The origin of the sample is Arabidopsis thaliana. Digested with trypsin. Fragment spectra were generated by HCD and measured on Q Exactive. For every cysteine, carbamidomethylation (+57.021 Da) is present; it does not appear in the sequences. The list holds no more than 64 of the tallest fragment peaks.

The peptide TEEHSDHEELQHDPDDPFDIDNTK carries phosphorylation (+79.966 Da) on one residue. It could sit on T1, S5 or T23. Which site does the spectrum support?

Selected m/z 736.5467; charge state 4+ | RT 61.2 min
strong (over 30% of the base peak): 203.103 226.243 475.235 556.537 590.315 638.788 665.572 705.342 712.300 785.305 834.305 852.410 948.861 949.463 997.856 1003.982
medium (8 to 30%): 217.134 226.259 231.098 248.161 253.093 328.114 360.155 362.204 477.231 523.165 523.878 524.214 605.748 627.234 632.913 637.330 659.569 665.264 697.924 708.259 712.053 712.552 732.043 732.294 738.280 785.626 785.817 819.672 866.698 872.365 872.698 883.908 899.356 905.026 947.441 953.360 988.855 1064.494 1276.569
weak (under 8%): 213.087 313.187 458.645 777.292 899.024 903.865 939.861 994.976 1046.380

The modification sits at S5, so the peptide is TEEHS[+79.9663]DHEELQHDPDDPFDIDNTK. S5, not T1, is consistent with b2 at 231.098 and y22+++ at 905.026. The fragment evidence, b16+++ at 665.572, y6 at 705.342 and y8 at 949.463, agrees with S5 but not with T23.

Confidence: high
Lower-ranked matches: T[+79.9663]EEHSDHEELQHDPDDPFDIDNTK (very low)
Annotation for the first candidate: b16+++ (665.572); y6 (705.342); y8 (949.463); b16++ (997.856); y8++ (475.235); b13+++ (556.537); y11++ (638.788); b13++ (834.305); b16-H3PO4++ (948.861); y7 (852.410); parent-H3PO4++++ isotope (712.300); y5 (590.315); a2 (203.103); parent-NH3++++ (732.294); b2 (231.098); y4 (477.231); parent-H2O++++ (732.043); b17+++ (697.924); y11 (1276.569); internal DPD (328.114); parent-H3PO4++++ 2nd isotope (712.552); y3 (362.204); b15+++ (627.234); y9 (1064.494); parent-H3PO4++++ (712.053); internal DH (253.093); b11++ (708.259); y2 (248.161); internal DPF (360.155); b16-H2O++ (988.855); b8++ (523.165); y22+++ (905.026); b17++ (1046.380); b2-H2O (213.087); b7++ (458.645)